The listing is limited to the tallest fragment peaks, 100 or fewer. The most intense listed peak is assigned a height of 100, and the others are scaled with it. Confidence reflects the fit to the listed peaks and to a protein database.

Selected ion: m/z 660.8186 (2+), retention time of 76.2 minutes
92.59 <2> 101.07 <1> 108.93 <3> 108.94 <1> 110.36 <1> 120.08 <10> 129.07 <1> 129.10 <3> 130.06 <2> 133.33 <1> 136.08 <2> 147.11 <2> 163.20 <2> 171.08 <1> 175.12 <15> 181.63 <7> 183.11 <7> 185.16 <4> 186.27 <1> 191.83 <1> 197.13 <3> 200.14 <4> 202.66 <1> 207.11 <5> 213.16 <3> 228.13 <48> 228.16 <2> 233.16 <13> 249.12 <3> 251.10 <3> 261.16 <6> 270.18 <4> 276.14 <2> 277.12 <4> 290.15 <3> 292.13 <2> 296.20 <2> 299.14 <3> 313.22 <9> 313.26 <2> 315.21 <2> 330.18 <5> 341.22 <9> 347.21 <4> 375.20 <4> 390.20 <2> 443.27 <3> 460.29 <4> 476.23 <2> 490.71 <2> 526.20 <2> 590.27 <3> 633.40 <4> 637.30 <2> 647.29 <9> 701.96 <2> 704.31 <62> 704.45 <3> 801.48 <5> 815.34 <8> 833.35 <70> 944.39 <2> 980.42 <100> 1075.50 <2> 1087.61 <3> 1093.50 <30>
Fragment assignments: y1 175.12, y2 290.15, y3 476.23, y4 590.27, y5 647.29, y6 704.31, y7 833.35, y8 980.42, y8^2 490.71, y9 1093.50, b2 129.07, b3 228.13, b4 341.22, y7-H2O 815.34, y9-H2O 1075.50, a2 101.07, a3 200.14, a4 313.22, int VL-CO 185.16, int VL 213.16, int LF-CO 233.16, int FE-CO 249.12, int LF 261.16, int GVL 270.18, int FE 277.12, int LFE 390.20, immonium F 120.08
Peptide matches: {"AGVLFEGGNWDR": 0.99}
PTMs: none
Precursor mass error: -2.4 ppm
Share of listed intensity explained: 80%
Bond coverage: 10 of 11
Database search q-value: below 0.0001
Neutral mass: 1319.623 Da
Order taken from the database: A1-G2

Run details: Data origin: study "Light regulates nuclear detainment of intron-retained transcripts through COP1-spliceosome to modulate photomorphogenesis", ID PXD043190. Sample origin: Arabidopsis thaliana. Sample details: genotype: DCS2 overexpression (YFP tag); treatment: immunoprecipitation bait DCS2 (YFP tag). The sample was digested using trypsin. Setup: Orbitrap Fusion, HCD.